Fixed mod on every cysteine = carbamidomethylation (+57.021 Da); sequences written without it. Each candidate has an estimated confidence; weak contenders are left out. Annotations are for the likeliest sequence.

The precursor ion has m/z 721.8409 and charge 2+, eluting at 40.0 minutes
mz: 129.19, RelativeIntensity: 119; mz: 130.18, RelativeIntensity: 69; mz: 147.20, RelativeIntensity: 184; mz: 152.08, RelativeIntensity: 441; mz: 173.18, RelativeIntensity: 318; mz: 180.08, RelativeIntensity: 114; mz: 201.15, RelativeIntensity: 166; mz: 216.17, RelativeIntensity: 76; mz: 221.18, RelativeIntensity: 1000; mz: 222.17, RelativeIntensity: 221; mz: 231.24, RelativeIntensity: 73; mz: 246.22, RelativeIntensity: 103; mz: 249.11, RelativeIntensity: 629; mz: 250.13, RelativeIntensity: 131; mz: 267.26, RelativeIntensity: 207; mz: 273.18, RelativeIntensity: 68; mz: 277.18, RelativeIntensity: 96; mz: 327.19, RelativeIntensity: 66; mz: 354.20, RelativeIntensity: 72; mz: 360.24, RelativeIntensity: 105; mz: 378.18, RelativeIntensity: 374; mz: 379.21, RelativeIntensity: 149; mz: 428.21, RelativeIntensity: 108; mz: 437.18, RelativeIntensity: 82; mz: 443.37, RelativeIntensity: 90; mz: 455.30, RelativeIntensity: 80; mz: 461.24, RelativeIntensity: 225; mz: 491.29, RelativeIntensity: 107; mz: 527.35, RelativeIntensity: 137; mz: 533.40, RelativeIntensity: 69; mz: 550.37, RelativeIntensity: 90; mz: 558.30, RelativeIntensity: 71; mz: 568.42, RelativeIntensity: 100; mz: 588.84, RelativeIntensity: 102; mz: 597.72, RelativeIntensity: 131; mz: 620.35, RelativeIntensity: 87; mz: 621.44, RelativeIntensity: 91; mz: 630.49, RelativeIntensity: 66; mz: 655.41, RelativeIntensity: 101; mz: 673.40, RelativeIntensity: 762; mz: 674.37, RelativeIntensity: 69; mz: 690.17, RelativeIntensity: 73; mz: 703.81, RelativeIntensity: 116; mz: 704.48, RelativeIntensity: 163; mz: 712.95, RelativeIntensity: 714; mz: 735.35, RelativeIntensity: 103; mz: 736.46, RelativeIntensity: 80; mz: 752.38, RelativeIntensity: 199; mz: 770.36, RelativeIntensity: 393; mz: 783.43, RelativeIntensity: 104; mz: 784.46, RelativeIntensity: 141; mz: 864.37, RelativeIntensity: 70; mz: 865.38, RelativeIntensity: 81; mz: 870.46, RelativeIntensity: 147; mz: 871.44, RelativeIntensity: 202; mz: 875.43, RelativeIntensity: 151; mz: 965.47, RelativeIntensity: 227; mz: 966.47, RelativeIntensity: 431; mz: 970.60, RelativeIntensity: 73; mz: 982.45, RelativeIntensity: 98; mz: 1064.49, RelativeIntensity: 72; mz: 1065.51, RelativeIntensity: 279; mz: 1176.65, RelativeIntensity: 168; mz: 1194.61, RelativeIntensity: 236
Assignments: 147.20 y1 | 246.22 y2 | 360.24 y3 | 461.24 y4 | 673.40 y6 | 875.43 y8 | 1176.65 y11 | 588.84 y11^2 | 180.08 b1 | 267.26 b2 | 354.20 b3 | 455.30 b4 | 568.42 b5 | 770.36 b7 | 982.45 b9 | 129.19 y1-H2O | 443.37 y4-H2O | 558.30 y5-H2O | 970.60 y9-H2O | 249.11 b2-H2O | 437.18 b4-H2O | 550.37 b5-H2O | 752.38 b7-H2O | 1065.51 b10-H2O | 533.40 b10-H2O^2 | 152.08 a1 | 655.41 b6 or y6-H2O | 712.95 precursor-H2O^2 | 674.37 y6 iso1
Top hit: [+42.0106]-HSSTISDPDTNVK (85%)
Modified residues: acetylation on the N-terminus; Chemical formula: C59H95N17O25; Precursor mass error: -0.9 ppm; Matched intensity: 50%; Observed mass: 1441.667 Da

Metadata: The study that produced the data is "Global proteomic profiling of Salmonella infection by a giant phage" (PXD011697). The sample: organism: Salmonella enterica serovar Typhimurium; material: cells; medium: M9CA medium with glucose. Peptides were generated by digestion with trypsin. Analysis was carried out on Orbitrap Fusion Lumos. Fragment tolerance: 0.5 m/z.